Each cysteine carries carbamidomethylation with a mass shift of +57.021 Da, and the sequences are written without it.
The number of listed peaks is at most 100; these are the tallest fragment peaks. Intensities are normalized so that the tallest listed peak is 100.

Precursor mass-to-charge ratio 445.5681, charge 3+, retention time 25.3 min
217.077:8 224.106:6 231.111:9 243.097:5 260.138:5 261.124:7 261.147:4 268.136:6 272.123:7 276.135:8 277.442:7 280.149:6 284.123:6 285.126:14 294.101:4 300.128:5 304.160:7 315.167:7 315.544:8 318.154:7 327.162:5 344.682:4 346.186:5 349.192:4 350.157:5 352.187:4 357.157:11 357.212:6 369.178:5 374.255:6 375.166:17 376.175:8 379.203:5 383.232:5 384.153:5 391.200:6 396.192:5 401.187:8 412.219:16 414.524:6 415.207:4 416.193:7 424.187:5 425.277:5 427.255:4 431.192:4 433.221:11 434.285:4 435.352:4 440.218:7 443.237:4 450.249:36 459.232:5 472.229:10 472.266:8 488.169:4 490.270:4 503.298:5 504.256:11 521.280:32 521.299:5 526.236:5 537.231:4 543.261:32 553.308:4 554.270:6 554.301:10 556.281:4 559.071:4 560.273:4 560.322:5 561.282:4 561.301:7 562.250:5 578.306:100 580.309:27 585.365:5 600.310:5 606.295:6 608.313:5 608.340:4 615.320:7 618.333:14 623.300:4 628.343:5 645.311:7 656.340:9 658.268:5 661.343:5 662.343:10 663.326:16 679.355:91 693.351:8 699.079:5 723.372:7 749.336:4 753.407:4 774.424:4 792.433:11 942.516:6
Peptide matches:
1. MKDPAITGAFQR: 99%
Modified residues: none
Formula: C58H95N17O17S
Mass error: +0.9 ppm
Protein match: Outer membrane protein, hypothetical (BruAb1_0920, Q57DK0)
Protein positions: 209-220
Organism: Brucella abortus
Precursor neutral mass: 1333.682 Da
Stretches of unproven order: M1-K2, F10-R12
Peak annotations:
  260.138 b2
  261.147 y4++
  276.135 int. FQ
  284.123 int. DPA
  357.157 b3-H2O
  375.166 b3
  379.203 b7++
  383.232 int. PAIT
  412.219 int. KDPA
  433.221 y3-NH3
  450.249 y3
  472.229 b4
  504.256 y4-NH3
  521.280 y4
  526.236 b5-NH3
  543.261 b5
  561.282 y5-NH3
  578.306 y5
  656.340 b6
  661.343 y6-H2O
  679.355 y6
  774.424 y7-H2O
  792.433 y7
  942.516 y9-H2O

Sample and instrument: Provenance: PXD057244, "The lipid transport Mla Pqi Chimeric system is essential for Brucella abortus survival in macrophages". Species: Brucella abortus. Experimental condition: material: cell lysate; extract: Strep-tag affinity pull-down of MpcA (MagStrep XT beads). Proteins were subjected to digestion with trypsin. MS used: timsTOF Pro.